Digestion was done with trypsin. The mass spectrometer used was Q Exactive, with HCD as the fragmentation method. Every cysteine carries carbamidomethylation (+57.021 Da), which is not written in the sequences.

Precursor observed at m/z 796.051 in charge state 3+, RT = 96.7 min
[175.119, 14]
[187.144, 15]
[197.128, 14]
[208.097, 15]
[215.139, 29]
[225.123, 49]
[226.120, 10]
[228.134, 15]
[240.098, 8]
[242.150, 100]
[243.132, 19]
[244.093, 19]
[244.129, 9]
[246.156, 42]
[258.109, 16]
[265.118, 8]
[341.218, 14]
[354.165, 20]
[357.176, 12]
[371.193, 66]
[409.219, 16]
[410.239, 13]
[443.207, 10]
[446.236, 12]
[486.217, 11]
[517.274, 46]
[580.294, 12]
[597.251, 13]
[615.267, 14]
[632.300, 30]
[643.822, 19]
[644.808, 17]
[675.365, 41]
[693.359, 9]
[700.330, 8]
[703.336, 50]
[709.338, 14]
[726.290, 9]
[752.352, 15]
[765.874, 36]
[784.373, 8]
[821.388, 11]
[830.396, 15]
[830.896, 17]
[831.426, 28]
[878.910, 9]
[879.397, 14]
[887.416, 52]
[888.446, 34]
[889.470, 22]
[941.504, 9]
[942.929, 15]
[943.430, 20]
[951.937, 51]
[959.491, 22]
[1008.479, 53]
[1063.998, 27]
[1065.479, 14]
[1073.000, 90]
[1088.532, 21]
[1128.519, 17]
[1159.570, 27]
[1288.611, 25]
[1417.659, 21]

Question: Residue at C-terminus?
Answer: R, that is, arginine.

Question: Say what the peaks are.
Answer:
  175.12 y1 +R
  246.16 y2 +A
  446.24 y4 +AE
  517.27 y5 +A
  632.30 y6 +D
  703.34 y7 +A
  831.43 y8 +K
  959.49 y9 +Q
  1088.53 y10 +E
  1159.57 y11 +A
  580.29 y11++
  1288.61 y12 +E
  644.81 y12++
  1417.66 y13 +E
  709.34 y13++
  765.87 y14++ +L
  830.40 y15++ +E
  887.42 y16++ +N
  951.94 y17++ +E
  1008.48 y18++ +L
  1073.00 y19++ +E
  242.15 b2 +LQ
  371.19 b3 +E
  700.33 y13-H2O++
  821.39 y15-H2O++
  878.91 y16-NH3++
  942.93 y17-H2O++
  943.43 y17-NH3++
  1064.00 y19-H2O++
  1128.52 y20-NH3++
  225.12 b2-NH3
  354.17 b3-NH3
  215.14 internal EL-CO
  240.10 internal QE-H2O
  243.13 internal EL
  244.09 internal EN
  258.11 internal QE
  357.18 internal LEN
  486.22 internal ELEN
  830.90 y15++ isotope

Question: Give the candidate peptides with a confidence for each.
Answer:
* LQELENELEEAEQKADAAEAR: 0.99